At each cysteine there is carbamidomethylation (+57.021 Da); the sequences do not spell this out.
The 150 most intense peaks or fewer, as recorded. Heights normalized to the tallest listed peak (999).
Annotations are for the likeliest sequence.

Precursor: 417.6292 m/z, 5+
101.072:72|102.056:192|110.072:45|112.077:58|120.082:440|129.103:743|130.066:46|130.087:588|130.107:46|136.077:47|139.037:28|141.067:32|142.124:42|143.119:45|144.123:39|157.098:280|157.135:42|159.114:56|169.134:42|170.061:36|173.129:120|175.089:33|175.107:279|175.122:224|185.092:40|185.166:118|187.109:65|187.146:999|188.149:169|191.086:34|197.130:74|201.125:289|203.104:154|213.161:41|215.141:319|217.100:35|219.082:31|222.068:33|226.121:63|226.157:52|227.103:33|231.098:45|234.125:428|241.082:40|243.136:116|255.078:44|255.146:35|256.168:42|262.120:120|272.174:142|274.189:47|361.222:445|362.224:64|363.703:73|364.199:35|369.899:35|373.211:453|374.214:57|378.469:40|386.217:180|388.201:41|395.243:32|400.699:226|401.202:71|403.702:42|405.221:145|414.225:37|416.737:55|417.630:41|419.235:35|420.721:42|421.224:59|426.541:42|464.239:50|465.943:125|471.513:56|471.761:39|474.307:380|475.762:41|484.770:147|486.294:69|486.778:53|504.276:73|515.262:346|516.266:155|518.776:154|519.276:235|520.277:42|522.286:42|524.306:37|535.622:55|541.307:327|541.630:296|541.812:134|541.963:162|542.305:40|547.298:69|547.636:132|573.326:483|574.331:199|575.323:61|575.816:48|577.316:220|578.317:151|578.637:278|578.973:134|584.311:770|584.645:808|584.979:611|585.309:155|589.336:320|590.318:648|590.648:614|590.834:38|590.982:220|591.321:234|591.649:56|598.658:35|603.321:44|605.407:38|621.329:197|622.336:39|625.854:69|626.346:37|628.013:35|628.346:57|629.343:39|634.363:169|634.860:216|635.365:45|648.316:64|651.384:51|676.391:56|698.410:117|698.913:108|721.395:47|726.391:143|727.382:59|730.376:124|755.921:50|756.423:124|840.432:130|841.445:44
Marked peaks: y1 175.122; y2 274.189; y3 361.222; y4 474.307; y5 589.336; y6 726.391; y6++ 363.703; y7 840.432; y7++ 420.721; y8++ 484.770; y9++ 541.307; y10++ 590.834; y11++ 634.363; y12++ 698.410; y12+++ 465.943; y13++ 755.921; y13+++ 504.276; y14+++ 547.298; y15+++ 590.318; y16+++ 628.013; b2 203.104; y8-H2O++ 475.762; y11-NH3++ 625.854; b2-H2O 185.092; a2 175.107; p-NH3^5 414.225; p^5 417.630; E immonium 102.056; H immonium 110.072; y3 M+1 362.224; y9++ M+1 541.812; y14+++ M+1 547.636; y15+++ M+1 590.648; y15+++ M+2 590.982; y15+++ M+3 591.321; y11++ M+1 634.860; y11++ M+2 635.365; y12++ M+1 698.913
Interpretation: TTIEEDKSVLKNHDLSVR
Confidence: 99%
Chemical formula: C88H150N26O32
Theoretical neutral mass: 2083.0909 Da
Error: +8.9 ppm
Intensity explained: 30%
Residues whose order the peaks leave open: none
Looks chimeric with: DLKYTIENPR (3+, m/z 416.89): y2 272.174; y3 386.217; y4 515.262; b4 520.277; b5 621.329; y5 628.346

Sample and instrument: Sample organism: Homo sapiens. Sample conditions: extract: whole proteome; method: triplex SILAC (light/medium/heavy), basic reversed-phase fractionation, Q Exactive; silac mix: light DMSO, medium lenalidomide 1 uM, heavy lenalidomide 10 uM; fraction: 19. Protease used: trypsin. Fragmentation was done with HCD.